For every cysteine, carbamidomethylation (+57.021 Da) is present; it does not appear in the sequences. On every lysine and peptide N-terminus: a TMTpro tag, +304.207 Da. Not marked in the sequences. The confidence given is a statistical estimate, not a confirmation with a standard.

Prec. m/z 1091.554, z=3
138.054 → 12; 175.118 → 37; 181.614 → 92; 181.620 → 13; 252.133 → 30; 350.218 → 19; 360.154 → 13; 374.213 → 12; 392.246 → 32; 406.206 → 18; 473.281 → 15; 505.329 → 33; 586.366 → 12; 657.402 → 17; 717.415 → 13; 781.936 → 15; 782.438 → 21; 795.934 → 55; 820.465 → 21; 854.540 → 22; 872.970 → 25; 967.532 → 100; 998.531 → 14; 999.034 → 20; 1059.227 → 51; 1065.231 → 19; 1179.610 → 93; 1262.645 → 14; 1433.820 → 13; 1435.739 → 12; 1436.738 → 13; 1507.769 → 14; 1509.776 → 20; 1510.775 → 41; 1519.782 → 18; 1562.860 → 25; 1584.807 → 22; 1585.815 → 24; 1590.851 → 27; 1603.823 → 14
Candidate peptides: {"SLPIRPCYGLEPGPAT[+79.9663]PDFYALVAQR": "near certain"}
PTMs: phosphorylation on T16; Calculated mass: 3271.6426 Da; Bonds covered: 12 of 25; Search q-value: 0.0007; Organism: Homo sapiens; Measured neutral mass: 3271.640 Da; Termini: one end was not made by the enzyme
Peak annotations: y1+ 175.12; int. PGP 252.13; int. PDF 360.15; y3+ 374.21; b1+ 392.25; y4+ 473.28; b2+ 505.33; y5+ 586.37; y6+ 657.40; b11++ 795.93; y7+ 820.47; b5-NH3+ 854.54; b13++ 872.97; y8+ 967.53; b16-H3PO4++ 998.53; b16-H3PO4++ M+1 999.03; y10+ 1179.61; y11-H3PO4+ 1262.65; b24-H3PO4++ 1436.74; a11+ 1562.86; y15-H3PO4+ 1584.81; y15-H3PO4+ M+1 1585.82; b11+ 1590.85

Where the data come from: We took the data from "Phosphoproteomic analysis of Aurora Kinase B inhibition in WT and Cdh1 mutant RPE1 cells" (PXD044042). The material is from Homo sapiens. Experimental condition: strain: RPE1; material: cells; tmt mix: wild type and Cdh1 mutant, barasertib and untreated. The proteins were cleaved with trypsin. Precursors were fragmented using HCD; instrument: Orbitrap Eclipse.